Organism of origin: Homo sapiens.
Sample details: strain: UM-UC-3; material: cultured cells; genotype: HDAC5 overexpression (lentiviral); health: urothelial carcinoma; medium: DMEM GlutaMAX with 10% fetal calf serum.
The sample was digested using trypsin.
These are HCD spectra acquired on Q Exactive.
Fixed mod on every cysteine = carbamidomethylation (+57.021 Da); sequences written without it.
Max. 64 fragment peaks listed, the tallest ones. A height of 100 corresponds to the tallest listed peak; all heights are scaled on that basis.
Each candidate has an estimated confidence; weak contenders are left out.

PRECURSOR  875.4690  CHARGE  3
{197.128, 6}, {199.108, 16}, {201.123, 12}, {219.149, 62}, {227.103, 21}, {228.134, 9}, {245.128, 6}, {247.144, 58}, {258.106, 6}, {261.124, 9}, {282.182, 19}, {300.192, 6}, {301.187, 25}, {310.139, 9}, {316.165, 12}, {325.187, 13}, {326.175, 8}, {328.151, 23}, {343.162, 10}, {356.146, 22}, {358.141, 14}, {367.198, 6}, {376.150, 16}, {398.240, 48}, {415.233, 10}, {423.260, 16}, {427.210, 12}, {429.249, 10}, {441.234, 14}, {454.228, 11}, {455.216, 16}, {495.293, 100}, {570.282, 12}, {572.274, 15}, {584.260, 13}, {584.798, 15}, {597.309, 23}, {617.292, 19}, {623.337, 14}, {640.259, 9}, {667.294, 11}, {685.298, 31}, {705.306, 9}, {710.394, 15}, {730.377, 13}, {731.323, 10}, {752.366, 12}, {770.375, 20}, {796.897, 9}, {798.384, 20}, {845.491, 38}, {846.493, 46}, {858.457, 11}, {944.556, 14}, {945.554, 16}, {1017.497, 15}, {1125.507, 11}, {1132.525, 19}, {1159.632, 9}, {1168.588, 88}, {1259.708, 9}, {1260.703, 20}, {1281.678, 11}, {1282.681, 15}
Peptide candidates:
#1 VFVSLPTELEDLIPEVEEFYKK, probability 60%
#2 anything else, probability 40%
Ion assignments: 1168.588 (y9) | 219.149 (a2) | 247.144 (b2) | 328.151 (PTE internal) | 282.182 (VSL-H2O internal) | 455.216 (PEVE internal) | 584.798 (y9^2) | 1282.681 (y10 iso1) | 441.234 (LPTE internal) | 584.260 (PEVEE internal) | 1281.678 (y10) | 415.233 (b4-H2O) | 731.323 (PEVEEF internal) | 310.139 (PTE-H2O internal) | 300.192 (VSL internal)